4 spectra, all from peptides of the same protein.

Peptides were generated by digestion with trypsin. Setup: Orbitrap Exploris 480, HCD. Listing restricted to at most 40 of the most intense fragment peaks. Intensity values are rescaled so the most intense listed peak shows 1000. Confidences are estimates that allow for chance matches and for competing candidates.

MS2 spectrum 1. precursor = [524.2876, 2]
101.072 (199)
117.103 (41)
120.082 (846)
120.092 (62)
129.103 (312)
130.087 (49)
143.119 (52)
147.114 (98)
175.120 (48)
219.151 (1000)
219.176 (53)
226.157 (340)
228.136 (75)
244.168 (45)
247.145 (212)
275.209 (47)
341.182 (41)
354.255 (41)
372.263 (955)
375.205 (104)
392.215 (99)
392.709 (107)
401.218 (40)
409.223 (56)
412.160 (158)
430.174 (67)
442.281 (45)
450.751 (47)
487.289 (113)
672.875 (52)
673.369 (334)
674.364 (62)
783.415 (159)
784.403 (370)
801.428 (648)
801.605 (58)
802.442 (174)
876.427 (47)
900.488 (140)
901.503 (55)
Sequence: FVQWDPKK (prob. 0.99)
Assigned peaks:
101.072 (199) <immonium Q>
117.103 (41) <?>
120.082 (846) <immonium F>
120.092 (62) <?>
129.103 (312) <y1-H2O>
130.087 (49) <y1-NH3>
143.119 (52) <?>
147.114 (98) <y1>
175.120 (48) <?>
219.151 (1000) <a2>
219.176 (53) <?>
226.157 (340) <internal PK>
228.136 (75) <internal VQ>
244.168 (45) <?>
247.145 (212) <b2>
275.209 (47) <y2>
341.182 (41) <internal DPK>
354.255 (41) <?>
372.263 (955) <y3>
375.205 (104) <b3>
392.215 (99) <y6-H2O++>
392.709 (107) <y6-NH3++>
401.218 (40) <y6++>
409.223 (56) <?>
412.160 (158) <?>
430.174 (67) <internal QWD>
442.281 (45) <?>
450.751 (47) <y7++>
487.289 (113) <y4>
672.875 (52) <?>
673.369 (334) <y5>
674.364 (62) <?>
783.415 (159) <y6-H2O>
784.403 (370) <y6-NH3>
801.428 (648) <y6>
801.605 (58) <?>
802.442 (174) <?>
876.427 (47) <?>
900.488 (140) <y7>
901.503 (55) <?>

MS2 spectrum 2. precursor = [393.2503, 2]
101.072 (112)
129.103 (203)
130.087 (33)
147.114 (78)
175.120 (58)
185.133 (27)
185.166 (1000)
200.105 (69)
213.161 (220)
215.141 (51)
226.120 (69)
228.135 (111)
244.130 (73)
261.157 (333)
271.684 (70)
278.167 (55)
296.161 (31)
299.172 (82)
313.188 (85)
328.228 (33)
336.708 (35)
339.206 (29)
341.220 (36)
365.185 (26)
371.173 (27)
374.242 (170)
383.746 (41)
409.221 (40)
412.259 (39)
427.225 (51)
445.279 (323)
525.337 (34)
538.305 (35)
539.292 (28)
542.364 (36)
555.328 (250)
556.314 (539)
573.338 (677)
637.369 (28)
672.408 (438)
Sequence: IVQALNK (prob. 0.99)
Assigned peaks:
101.072 (112) <immonium Q>
129.103 (203) <y1-H2O>
130.087 (33) <y1-NH3>
147.114 (78) <y1>
175.120 (58) <?>
185.133 (27) <?>
185.166 (1000) <a2>
200.105 (69) <internal QA>
213.161 (220) <b2>
215.141 (51) <?>
226.120 (69) <?>
228.135 (111) <internal VQ>
244.130 (73) <y2-NH3>
261.157 (333) <y2>
271.684 (70) <?>
278.167 (55) <?>
296.161 (31) <?>
299.172 (82) <internal VQA>
313.188 (85) <internal QAL>
328.228 (33) <?>
336.708 (35) <y6++>
339.206 (29) <?>
341.220 (36) <b3>
365.185 (26) <?>
371.173 (27) <?>
374.242 (170) <y3>
383.746 (41) <?>
409.221 (40) <?>
412.259 (39) <b4>
427.225 (51) <?>
445.279 (323) <y4>
525.337 (34) <b5>
538.305 (35) <?>
539.292 (28) <?>
542.364 (36) <?>
555.328 (250) <?>
556.314 (539) <y5-NH3>
573.338 (677) <y5>
637.369 (28) <?>
672.408 (438) <y6>

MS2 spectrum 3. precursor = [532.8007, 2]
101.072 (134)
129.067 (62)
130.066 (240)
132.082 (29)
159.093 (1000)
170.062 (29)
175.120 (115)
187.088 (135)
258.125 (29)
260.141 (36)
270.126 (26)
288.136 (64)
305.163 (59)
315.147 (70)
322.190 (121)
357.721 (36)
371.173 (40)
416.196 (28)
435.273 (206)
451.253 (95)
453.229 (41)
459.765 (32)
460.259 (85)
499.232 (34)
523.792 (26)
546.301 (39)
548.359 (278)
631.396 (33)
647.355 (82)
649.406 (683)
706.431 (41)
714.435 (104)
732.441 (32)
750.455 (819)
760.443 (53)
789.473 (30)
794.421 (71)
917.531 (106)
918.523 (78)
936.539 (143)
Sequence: GAWTTIIFR (prob. 0.99)
Assigned peaks:
101.072 (134) <a2>
129.067 (62) <b2>
130.066 (240) <?>
132.082 (29) <?>
159.093 (1000) <immonium W>
170.062 (29) <?>
175.120 (115) <y1>
187.088 (135) <?>
258.125 (29) <internal AW>
260.141 (36) <internal WT-CO>
270.126 (26) <internal WT-H2O>
288.136 (64) <internal WT>
305.163 (59) <y2-NH3>
315.147 (70) <b3>
322.190 (121) <y2>
357.721 (36) <?>
371.173 (40) <?>
416.196 (28) <b4>
435.273 (206) <y3>
451.253 (95) <?>
453.229 (41) <?>
459.765 (32) <y7-H2O++>
460.259 (85) <y7-NH3++>
499.232 (34) <b5-H2O>
523.792 (26) <precursor-H2O++>
546.301 (39) <?>
548.359 (278) <y4>
631.396 (33) <y5-H2O>
647.355 (82) <?>
649.406 (683) <y5>
706.431 (41) <?>
714.435 (104) <?>
732.441 (32) <y6-H2O>
750.455 (819) <y6>
760.443 (53) <?>
789.473 (30) <?>
794.421 (71) <?>
917.531 (106) <?>
918.523 (78) <y7-H2O>
936.539 (143) <y7>

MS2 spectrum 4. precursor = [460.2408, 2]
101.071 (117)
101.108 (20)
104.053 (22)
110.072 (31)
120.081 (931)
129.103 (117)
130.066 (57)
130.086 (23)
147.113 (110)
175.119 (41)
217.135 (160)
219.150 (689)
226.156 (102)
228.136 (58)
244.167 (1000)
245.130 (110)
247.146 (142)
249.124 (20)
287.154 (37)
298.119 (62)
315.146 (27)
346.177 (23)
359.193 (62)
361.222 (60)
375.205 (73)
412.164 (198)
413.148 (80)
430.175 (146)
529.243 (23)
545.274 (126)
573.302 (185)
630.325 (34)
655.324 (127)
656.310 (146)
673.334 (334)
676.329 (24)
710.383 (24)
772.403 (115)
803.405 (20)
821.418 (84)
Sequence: FVQWDPK (prob. 0.99)
Assigned peaks:
101.071 (117) <immonium Q>
101.108 (20) <immonium K>
104.053 (22) <?>
110.072 (31) <?>
120.081 (931) <immonium F>
129.103 (117) <y1-H2O>
130.066 (57) <?>
130.086 (23) <y1-NH3>
147.113 (110) <y1>
175.119 (41) <?>
217.135 (160) <?>
219.150 (689) <a2>
226.156 (102) <y2-H2O>
228.136 (58) <internal VQ>
244.167 (1000) <y2>
245.130 (110) <?>
247.146 (142) <b2>
249.124 (20) <?>
287.154 (37) <internal QW-CO>
298.119 (62) <?>
315.146 (27) <internal QW>
346.177 (23) <?>
359.193 (62) <y3>
361.222 (60) <?>
375.205 (73) <b3>
412.164 (198) <?>
413.148 (80) <?>
430.175 (146) <internal QWD>
529.243 (23) <internal VQWD>
545.274 (126) <y4>
573.302 (185) <?>
630.325 (34) <?>
655.324 (127) <y5-H2O>
656.310 (146) <y5-NH3>
673.334 (334) <y5>
676.329 (24) <?>
710.383 (24) <?>
772.403 (115) <y6>
803.405 (20) <?>
821.418 (84) <?>

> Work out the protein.
Uncharacterized protein (C3Y92_01800, A0A4P6HFZ9, Solidesulfovibrio carbinolicus).

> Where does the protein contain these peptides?
GAWTTIIFR (31-39), FVQWDPK (40-46), FVQWDPKK (40-47), IVQALNK (84-90).

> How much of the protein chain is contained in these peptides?
The coverage comes to 24 of 99 residues, or 24%.